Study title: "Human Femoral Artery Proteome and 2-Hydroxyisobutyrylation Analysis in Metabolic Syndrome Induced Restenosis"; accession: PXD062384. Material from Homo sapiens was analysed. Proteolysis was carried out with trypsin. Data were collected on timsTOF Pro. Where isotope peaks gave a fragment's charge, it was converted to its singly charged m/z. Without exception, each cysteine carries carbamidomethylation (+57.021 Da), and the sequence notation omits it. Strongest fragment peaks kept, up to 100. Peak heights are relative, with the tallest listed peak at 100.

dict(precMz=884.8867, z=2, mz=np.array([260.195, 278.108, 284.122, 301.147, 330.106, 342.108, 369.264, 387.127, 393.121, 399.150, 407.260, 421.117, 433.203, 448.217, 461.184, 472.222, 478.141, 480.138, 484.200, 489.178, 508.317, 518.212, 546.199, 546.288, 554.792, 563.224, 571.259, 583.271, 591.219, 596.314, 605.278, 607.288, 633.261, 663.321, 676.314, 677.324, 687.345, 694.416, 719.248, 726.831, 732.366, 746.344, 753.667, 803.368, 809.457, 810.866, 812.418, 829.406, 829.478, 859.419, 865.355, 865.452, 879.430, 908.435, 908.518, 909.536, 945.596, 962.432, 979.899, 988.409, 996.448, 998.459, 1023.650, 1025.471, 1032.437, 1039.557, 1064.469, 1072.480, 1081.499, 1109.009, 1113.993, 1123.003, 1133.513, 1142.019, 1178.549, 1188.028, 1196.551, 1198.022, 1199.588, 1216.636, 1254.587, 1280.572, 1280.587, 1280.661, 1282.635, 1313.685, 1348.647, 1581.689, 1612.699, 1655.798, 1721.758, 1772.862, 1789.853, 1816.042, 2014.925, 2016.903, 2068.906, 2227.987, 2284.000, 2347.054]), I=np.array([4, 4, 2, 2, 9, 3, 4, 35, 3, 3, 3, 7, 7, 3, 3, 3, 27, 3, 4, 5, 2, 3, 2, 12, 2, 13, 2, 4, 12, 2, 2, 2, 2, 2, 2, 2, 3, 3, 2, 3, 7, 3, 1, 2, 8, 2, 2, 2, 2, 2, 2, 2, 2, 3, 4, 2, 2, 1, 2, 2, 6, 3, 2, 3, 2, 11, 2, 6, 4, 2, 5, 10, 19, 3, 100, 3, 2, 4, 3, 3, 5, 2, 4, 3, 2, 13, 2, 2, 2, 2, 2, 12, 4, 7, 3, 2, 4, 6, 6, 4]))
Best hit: N[-17.0265]YCGLPGEYWLGNDK (prob. 75%)
Neutral mass: 1767.759 Da
Assigned peaks: {"y10": 1178.549, "b4": 478.141, "a5": 563.224, "b5": 591.219, "y5": 546.288, "b3": 421.117, "y4": 433.203, "y6": 732.366, "y9": 1081.499, "a3": 393.121, "y7++": 448.217, "internal PGEYWL": 746.344, "y9-NH3": 1064.469, "y12": 1348.647, "internal PGE": 284.122, "internal PGEYW": 633.261}